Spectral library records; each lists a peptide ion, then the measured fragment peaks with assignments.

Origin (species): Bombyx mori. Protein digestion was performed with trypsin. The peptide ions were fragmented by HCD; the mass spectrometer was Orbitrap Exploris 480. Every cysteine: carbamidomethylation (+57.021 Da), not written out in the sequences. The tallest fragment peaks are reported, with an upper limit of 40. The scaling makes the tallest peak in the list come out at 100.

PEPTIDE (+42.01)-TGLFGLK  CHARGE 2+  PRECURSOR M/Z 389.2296
84.045 13
84.081 26 Imm-K-NH3
86.097 100 Imm-L/I
98.060 37
100.039 25
111.056 8
114.092 35
116.071 70 a1
120.081 47 Imm-F
126.055 16
127.087 10
129.102 48 y1-H2O
130.087 36 y1-NH3
139.051 9
143.118 19
147.113 73 y1
155.082 31
165.066 13
173.092 19 a2
175.120 17
183.077 57 b2-H2O
201.087 51 b2
205.097 10 internal-FG
260.198 24 y2
261.160 8 internal-LF
286.178 9 a3
296.161 8 b3-H2O
310.175 14
314.172 10 b3
317.219 54 y3
318.182 25 internal-GLF
322.188 18
344.000 12
375.202 12 internal-GLFG
451.231 17
460.293 11
464.288 93 y4
524.309 9
577.372 49 y5
634.394 92 y6
P(correct): 85%

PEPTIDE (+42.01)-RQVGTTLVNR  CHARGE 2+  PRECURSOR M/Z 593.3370
129.103 26
130.087 7
136.076 12
147.113 15
158.093 7 y1-NH3
175.119 39 y1
196.145 5
197.129 15
199.121 7 b1
214.155 12
224.104 13
225.125 11
230.079 6
232.141 12
244.165 10
272.137 8 y2-NH3
272.172 100
456.232 12
529.301 5
563.821 6
564.333 6
571.332 9
575.294 5
575.823 27
584.336 17 precursor-H2O++
584.833 25 precursor-NH3++
685.369 7 b6
701.358 6
703.410 5 y6
760.434 27 y7
798.454 12 b7
814.401 10
816.390 10
857.442 7
859.503 16 y8
897.407 11
911.457 6
945.427 11
987.564 20 y9
1011.561 9 b9
P(correct): 85%

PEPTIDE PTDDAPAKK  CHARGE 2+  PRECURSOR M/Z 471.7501
101.071 5
102.055 6
110.072 19
116.071 7
129.066 5
129.103 100 y1-H2O
130.087 32 y1-NH3
136.076 11
141.103 6 internal-AP-CO
147.113 46 y1
157.134 7
169.098 11 internal-AP
171.113 54 a2
175.119 13
199.108 25 b2
200.140 8 internal-AK
257.198 5 y2-H2O
275.208 18 y2
296.126 5 b3-H2O
297.193 45 internal-PAK
314.137 9 b3
332.111 5 internal-TDD
368.229 6 internal-APAK
403.147 6 internal-TDDA
429.163 18 b4
443.299 45 y4
462.741 5 precursor-H2O++
482.189 4 b5-H2O
487.264 14
490.265 7
500.200 18 b5
514.337 32 y5
629.365 19 y6
653.329 8
668.285 5 b7
699.340 9
744.390 54 y7
827.428 10 y8-H2O
845.438 93 y8
855.420 8
P(correct): 99%